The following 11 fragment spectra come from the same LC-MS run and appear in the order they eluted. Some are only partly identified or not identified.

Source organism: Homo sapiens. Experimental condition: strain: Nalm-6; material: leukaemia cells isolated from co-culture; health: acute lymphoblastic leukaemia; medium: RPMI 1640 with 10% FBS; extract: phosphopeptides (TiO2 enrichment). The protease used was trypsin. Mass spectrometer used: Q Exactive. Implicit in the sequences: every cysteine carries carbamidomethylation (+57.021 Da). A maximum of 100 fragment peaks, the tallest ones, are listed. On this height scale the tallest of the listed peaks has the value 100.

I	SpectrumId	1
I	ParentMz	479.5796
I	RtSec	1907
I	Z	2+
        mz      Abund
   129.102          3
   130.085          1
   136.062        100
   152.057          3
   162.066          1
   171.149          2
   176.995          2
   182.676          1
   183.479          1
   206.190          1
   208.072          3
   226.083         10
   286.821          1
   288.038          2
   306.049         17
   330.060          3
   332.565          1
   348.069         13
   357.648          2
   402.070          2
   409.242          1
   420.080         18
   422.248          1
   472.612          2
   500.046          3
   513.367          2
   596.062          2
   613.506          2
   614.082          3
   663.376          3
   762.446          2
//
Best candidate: no reliable match

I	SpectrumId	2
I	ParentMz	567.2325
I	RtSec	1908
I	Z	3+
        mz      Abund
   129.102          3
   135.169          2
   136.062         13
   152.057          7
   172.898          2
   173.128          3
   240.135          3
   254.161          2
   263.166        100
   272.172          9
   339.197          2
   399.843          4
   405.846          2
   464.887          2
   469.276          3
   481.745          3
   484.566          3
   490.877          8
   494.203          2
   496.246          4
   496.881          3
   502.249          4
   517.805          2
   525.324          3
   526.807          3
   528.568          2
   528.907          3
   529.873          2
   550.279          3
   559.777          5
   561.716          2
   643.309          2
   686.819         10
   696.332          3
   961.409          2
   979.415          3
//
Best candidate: LS[+79.9663]GEHSESST[+79.9663]PRPR (outside chance, 30%); alternatively LS[+79.9663]GEHS[+79.9663]ESSTPRPR (outside chance, 5%); alternatively LS[+79.9663]GEHSES[+79.9663]STPRPR (outside chance, 5%); alternatively LSGEHS[+79.9663]ESST[+79.9663]PRPR (outside chance, 5%)
Positional isomers that this scan does not fully resolve.
Assignments for the leading candidate: 240.135 [b3-H3PO4], 254.161 [y2-H2O], 263.166 [y4++], 272.172 [y2], 525.324 [y4]

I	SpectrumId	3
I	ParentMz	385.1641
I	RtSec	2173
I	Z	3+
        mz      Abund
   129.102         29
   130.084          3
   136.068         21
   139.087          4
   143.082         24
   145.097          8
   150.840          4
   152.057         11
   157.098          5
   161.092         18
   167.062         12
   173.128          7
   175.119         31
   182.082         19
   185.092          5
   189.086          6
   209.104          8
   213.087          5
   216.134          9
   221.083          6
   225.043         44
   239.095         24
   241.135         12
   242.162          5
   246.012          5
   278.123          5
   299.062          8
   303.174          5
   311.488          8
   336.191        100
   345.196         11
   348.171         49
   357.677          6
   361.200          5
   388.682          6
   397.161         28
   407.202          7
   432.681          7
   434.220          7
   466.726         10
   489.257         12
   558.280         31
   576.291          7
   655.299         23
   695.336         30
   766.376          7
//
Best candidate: STTAHS[+79.9663]WQR (secure, 99%)
Assignments: 161.092 [a2], 175.119 [y1], 189.086 [b2], 303.174 [y2], 348.171 [y5-H3PO4++], 397.161 [y5++], 432.681 [y6++], 434.220 [y7-H3PO4++], 489.257 [y3], 558.280 [y4-H3PO4], 695.336 [y5-H3PO4], 766.376 [y6-H3PO4]

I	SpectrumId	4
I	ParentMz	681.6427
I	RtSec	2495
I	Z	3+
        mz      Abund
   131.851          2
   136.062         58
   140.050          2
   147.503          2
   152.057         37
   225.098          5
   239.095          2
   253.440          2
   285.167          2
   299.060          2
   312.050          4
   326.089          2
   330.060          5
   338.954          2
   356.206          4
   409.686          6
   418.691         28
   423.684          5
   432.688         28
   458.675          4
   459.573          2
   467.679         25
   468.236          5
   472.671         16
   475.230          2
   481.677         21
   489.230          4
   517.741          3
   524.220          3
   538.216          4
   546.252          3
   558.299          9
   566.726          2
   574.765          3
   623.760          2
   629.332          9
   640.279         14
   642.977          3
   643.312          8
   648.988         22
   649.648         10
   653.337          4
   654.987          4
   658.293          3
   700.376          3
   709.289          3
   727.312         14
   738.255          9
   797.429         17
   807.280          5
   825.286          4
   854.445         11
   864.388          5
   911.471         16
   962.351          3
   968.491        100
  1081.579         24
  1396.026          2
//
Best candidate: RQNS[+79.9663]GDSHLGGGPAATAGGPR (secure, 99%)
Assignments: 225.098 [internal-SH], 285.167 [b2], 432.688 [b8-H3PO4++], 468.236 [b4-H3PO4], 472.671 [b8-H2O++], 481.677 [b8++], 489.230 [b9-H3PO4++], 517.741 [b10-H3PO4++], 538.216 [b9++], 546.252 [b11-H3PO4++], 558.299 [y6], 566.726 [b10++], 574.765 [b12-H3PO4++], 623.760 [b12++], 629.332 [y7], 640.279 [b6-H3PO4], 648.988 [p-H3PO4+++], 653.337 [y15++], 700.376 [y8], 727.312 [b7-H3PO4], 738.255 [b6], 797.429 [y9], 807.280 [b7-H2O], 825.286 [b7], 854.445 [y10], 911.471 [y11], 962.351 [b8], 968.491 [y12], 1081.579 [y13]

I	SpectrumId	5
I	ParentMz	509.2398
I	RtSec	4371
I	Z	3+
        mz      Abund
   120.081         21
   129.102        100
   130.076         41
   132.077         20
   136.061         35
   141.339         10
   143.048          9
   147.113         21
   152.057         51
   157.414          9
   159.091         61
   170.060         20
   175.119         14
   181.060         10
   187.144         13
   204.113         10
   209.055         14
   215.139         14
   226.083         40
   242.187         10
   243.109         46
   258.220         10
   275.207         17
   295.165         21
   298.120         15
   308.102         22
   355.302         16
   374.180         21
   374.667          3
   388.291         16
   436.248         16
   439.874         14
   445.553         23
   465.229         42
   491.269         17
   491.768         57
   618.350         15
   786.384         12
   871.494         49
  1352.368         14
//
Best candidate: unknown

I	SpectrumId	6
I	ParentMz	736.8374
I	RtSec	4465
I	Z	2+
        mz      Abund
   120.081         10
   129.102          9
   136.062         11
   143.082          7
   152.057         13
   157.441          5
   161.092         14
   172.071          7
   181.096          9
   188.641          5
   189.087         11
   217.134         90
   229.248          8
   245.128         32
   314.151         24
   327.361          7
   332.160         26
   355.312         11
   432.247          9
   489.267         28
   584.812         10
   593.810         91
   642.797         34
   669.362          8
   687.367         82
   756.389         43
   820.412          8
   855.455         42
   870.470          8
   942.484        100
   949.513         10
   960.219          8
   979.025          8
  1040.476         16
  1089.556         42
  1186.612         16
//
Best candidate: TSPFSVS[+79.9663]PTGPSTK (secure, 99%)
Assignments: 120.081 [F immonium], 129.102 [y1-H2O], 161.092 [a2], 189.087 [b2], 217.134 [internal-PF-CO], 245.128 [internal-PF], 314.151 [internal-SPF-H2O], 332.160 [internal-SPF], 432.247 [y4], 489.267 [y5], 593.810 [y12-H3PO4++], 642.797 [y12++], 669.362 [y7-H2O], 687.367 [y7], 756.389 [y8-H3PO4], 855.455 [y9-H3PO4], 942.484 [y10-H3PO4], 1040.476 [y10], 1089.556 [y11-H3PO4], 1186.612 [y12-H3PO4]

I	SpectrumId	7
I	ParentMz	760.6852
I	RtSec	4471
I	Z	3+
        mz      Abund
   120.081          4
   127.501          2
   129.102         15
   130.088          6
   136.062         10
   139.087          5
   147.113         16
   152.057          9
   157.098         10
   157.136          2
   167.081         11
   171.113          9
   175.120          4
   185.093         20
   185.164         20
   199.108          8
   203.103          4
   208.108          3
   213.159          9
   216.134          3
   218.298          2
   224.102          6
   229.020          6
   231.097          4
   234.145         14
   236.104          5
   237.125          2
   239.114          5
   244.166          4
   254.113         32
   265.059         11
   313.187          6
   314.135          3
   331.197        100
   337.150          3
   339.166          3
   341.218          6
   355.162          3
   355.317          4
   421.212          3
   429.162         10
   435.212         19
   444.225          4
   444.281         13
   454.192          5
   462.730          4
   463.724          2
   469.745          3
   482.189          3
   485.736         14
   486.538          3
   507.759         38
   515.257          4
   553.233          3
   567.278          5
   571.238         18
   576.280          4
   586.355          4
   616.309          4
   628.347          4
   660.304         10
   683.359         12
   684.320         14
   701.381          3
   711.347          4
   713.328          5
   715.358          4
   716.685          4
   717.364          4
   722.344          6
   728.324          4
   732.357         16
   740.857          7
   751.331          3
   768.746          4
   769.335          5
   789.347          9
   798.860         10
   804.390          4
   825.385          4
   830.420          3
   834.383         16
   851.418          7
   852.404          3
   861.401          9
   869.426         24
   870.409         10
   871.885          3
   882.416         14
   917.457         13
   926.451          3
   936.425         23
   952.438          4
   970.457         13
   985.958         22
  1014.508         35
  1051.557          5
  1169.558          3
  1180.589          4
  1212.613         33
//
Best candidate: S[+79.9663]PSTTYLHTPTPSEDAAIPSK (probable, 85%); alternatively SPS[+79.9663]TTYLHTPTPSEDAAIPSK (outside chance, 5%)
Positional isomers that this scan does not fully resolve.
Assignments for the leading candidate: 129.102 [y1-H2O], 130.088 [y1-NH3], 147.113 [y1], 157.098 [y3-H2O++], 167.081 [b2-H3PO4], 171.113 [internal-TP-CO], 185.093 [internal-PS], 199.108 [internal-TP], 203.103 [internal-TT], 216.134 [y2-H2O], 234.145 [y2], 239.114 [internal-HT], 254.113 [b3-H3PO4], 265.059 [b2], 313.187 [y3-H2O], 314.135 [internal-PSE], 331.197 [y3], 355.162 [b4-H3PO4], 429.162 [internal-PSED], 435.212 [b8-H3PO4++], 444.281 [y4], 485.736 [b9-H3PO4++], 507.759 [y10++], 571.238 [internal-PSEDAA], 586.355 [y6], 701.381 [y7], 732.357 [b7-H3PO4], 798.860 [b15-H3PO4++], 830.420 [y8], 834.383 [b16-H3PO4++], 917.457 [y9], 970.457 [b9-H3PO4], 1014.508 [y10], 1212.613 [y12]

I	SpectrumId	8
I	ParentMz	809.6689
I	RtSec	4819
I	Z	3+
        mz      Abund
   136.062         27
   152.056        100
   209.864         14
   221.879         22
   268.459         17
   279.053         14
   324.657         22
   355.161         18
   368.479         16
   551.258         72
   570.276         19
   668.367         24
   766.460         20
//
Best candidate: HQDGLPYIDDS[+79.9663]PSSS[+79.9663]PHLSSK (outside chance, 20%); alternatively HQDGLPYIDDS[+79.9663]PSS[+79.9663]SPHLSSK (outside chance, 5%); alternatively HQDGLPYIDDS[+79.9663]PS[+79.9663]SSPHLSSK (outside chance, 5%); alternatively HQDGLPYIDDSPS[+79.9663]SS[+79.9663]PHLSSK (outside chance, 5%)
Positional isomers that this scan does not fully resolve.
Assignments for the leading candidate: 324.657 [b6++], 551.258 [b5], 668.367 [y6]

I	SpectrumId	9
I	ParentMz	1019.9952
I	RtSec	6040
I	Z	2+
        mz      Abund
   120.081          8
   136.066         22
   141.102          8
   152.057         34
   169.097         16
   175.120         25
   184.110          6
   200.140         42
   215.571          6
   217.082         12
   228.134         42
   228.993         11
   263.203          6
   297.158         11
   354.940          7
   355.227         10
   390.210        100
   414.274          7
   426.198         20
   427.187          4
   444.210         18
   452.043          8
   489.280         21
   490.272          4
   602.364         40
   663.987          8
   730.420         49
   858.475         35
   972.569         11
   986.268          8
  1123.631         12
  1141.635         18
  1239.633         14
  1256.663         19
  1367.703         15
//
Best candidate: NLSELQDTS[+79.9663]LQQLVSQR (uncertain, 55%); alternatively NLSELQDT[+79.9663]SLQQLVSQR (uncertain, 45%)
Positional isomers that this scan does not fully resolve.
Assignments for the leading candidate: 175.120 [y1], 200.140 [a2], 217.082 [internal-SE], 228.134 [b2], 297.158 [b3-H2O], 390.210 [y3], 426.198 [b4-H2O], 427.187 [b4-NH3], 444.210 [b4], 489.280 [y4], 602.364 [y5], 730.420 [y6], 858.475 [y7], 1141.635 [y10-H3PO4], 1256.663 [y11-H3PO4]

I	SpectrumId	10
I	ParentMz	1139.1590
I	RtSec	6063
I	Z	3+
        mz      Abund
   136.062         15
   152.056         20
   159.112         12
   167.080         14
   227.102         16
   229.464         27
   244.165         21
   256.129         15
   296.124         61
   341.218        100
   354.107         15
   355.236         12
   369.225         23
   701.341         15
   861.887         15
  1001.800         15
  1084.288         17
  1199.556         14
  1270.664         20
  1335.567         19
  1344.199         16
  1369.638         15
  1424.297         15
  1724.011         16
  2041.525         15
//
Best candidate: SVS[+79.9663]PESNDSISEELNHFKPIVCS[+79.9663]PCTPPK (outside chance, 25%); alternatively SVS[+79.9663]PESNDSISEELNHFKPIVCSPCT[+79.9663]PPK (outside chance, 20%); alternatively S[+79.9663]VSPESNDSISEELNHFKPIVCS[+79.9663]PCTPPK (outside chance, 5%)
Positional isomers that this scan does not fully resolve.
Assignments for the leading candidate: 159.112 [a2], 244.165 [y2], 256.129 [b3-H3PO4], 341.218 [y3], 354.107 [b3], 1335.567 [y11], 1369.638 [y24-H3PO4++]

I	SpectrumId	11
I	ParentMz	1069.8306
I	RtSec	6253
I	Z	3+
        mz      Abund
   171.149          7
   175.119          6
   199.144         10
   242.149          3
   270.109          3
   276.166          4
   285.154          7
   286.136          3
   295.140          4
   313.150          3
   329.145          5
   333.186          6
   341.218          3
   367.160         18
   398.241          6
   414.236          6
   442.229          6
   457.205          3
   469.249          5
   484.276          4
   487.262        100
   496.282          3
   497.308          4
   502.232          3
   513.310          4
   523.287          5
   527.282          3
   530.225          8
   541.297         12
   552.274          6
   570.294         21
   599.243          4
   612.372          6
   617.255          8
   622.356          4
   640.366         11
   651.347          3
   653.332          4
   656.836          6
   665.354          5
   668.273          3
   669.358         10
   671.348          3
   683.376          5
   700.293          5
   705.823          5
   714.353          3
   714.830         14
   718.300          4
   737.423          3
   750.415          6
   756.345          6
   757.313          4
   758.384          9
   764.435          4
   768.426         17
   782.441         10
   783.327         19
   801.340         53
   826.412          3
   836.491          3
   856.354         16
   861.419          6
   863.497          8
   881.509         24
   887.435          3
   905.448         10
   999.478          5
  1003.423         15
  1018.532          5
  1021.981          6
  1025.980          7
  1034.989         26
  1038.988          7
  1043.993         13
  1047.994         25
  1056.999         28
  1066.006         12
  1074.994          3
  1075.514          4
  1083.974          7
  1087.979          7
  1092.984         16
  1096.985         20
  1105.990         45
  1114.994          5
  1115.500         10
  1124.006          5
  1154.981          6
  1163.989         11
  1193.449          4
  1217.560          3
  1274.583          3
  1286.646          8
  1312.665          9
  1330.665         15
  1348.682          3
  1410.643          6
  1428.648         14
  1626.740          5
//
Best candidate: VVLGDGVQLPPGDYSTT[+79.9663]PGGTLFSTT[+79.9663]PGGTR (favoured, 80%); alternatively VVLGDGVQLPPGDYS[+79.9663]TTPGGTLFSTT[+79.9663]PGGTR (outside chance, 10%)
Positional isomers that this scan does not fully resolve.
Assignments for the leading candidate: 171.149 [a2], 175.119 [y1], 199.144 [b2], 242.149 [internal-QL], 270.109 [internal-PGD], 276.166 [y2], 285.154 [internal-GVQ], 313.150 [internal-PGGT], 329.145 [internal-GDGV], 333.186 [y3], 341.218 [internal-VQL], 367.160 [internal-PPGD], 398.241 [internal-GVQL], 469.249 [y5-H2O], 484.276 [b5], 487.262 [y5], 523.287 [b6-H2O], 530.225 [internal-PPGDY], 541.297 [b6], 570.294 [y6-H3PO4], 612.372 [a7], 617.255 [internal-PPGDYS], 622.356 [b7-H2O], 640.366 [b7], 668.273 [y6], 671.348 [y7-H3PO4], 705.823 [y14-H2O++], 714.830 [y14++], 750.415 [b8-H2O], 756.345 [y15-H3PO4++], 758.384 [y8-H3PO4], 768.426 [b8], 856.354 [y8], 863.497 [b9-H2O], 881.509 [b9], 905.448 [y9-H3PO4], 1003.423 [y9], 1018.532 [y10-H3PO4], 1114.994 [y22-H3PO4++], 1115.500 [y22-H3PO4++ isotope], 1154.981 [y22-H2O++], 1163.989 [y22++], 1217.560 [y11], 1274.583 [y12], 1330.665 [y14-H3PO4], 1410.643 [y14-H2O], 1428.648 [y14]